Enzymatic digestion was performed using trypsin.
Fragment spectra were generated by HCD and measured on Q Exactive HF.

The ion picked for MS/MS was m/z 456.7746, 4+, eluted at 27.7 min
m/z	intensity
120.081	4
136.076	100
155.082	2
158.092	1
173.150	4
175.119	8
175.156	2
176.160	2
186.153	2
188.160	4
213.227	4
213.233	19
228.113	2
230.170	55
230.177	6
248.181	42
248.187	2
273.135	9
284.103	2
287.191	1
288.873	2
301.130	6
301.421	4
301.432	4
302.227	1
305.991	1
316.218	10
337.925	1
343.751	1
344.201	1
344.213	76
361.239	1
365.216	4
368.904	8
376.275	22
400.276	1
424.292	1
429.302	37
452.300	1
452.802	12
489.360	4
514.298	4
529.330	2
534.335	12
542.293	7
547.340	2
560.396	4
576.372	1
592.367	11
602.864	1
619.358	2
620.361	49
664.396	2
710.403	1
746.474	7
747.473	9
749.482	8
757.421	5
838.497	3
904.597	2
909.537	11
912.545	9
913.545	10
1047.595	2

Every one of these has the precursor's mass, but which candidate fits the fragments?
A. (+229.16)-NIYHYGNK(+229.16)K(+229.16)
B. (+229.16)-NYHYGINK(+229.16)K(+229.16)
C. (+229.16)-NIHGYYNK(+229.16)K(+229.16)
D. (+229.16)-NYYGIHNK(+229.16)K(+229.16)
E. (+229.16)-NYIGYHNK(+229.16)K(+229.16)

Result: A, (+229.16)-NIYHYGNK(+229.16)K(+229.16).

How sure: 99%
Fragment annotation:
* 376.275 = y1
* 424.292 = y3^2
* 904.597 = y4
* 452.802 = y4^2
* 534.335 = y5^2
* 602.864 = y6^2
* 344.213 = b1
* 620.361 = b3
* 757.421 = b4
* 316.218 = a1
* 429.302 = a2
* 592.367 = a3
* 912.545 = parent^2
* 273.135 = int(YH-28)
* 301.130 = int(YH)
* 529.330 = int(GNK(+229.16))
* 136.076 = Imm-Y
* 230.170 = whole tag